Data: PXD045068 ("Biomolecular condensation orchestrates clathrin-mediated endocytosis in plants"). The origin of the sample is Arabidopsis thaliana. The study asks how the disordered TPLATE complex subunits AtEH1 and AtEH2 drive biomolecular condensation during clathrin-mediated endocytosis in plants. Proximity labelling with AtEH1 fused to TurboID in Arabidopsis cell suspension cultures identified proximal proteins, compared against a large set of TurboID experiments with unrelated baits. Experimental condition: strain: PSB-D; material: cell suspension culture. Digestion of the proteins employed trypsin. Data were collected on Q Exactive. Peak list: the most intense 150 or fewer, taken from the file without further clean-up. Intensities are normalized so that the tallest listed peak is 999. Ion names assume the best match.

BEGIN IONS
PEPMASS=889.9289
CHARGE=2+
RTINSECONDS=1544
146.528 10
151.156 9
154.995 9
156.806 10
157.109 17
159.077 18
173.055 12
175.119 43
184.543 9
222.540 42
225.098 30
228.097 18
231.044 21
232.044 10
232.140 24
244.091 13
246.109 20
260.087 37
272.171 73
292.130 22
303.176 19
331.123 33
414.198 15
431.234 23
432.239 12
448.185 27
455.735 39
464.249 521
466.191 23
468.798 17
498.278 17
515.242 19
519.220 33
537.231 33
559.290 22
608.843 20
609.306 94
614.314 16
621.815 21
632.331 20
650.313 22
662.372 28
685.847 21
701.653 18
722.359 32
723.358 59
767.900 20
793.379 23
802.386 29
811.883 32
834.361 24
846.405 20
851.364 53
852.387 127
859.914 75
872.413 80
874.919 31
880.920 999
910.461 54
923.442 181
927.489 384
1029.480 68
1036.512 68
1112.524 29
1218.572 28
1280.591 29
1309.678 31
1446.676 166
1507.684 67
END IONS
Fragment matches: 175.12 -> y1, 272.17 -> y2, 662.37 -> y5, 927.49 -> y7, 621.82 -> y10^2+, 685.85 -> y12^2+, 846.41 -> y15^2+, 159.08 -> b2, 246.11 -> b3, 466.19 -> b5, 537.23 -> b6, 650.31 -> b7, 1507.68 -> b14, 157.11 -> y1-H2O, 498.28 -> y4-NH3, 910.46 -> y7-NH3, 1112.52 -> y9-NH3, 802.39 -> y14-NH3^2+, 228.10 -> b3-H2O, 448.19 -> b5-H2O, 519.22 -> b6-H2O, 834.36 -> b9-H2O, 880.92 -> precursor-H2O^2+, 292.13 -> int YGA
Peptide call: SASYGALSDHQFSRPR
ID confidence: 0.99
PTMs: none | Mass error: -3.6 ppm | Intensity explained: 48% | Bonds covered: 11 of 15 | Precursor neutral mass: 1777.843 Da | Order not shown by the fragments: S8-D9, H10-Q11, F12-R14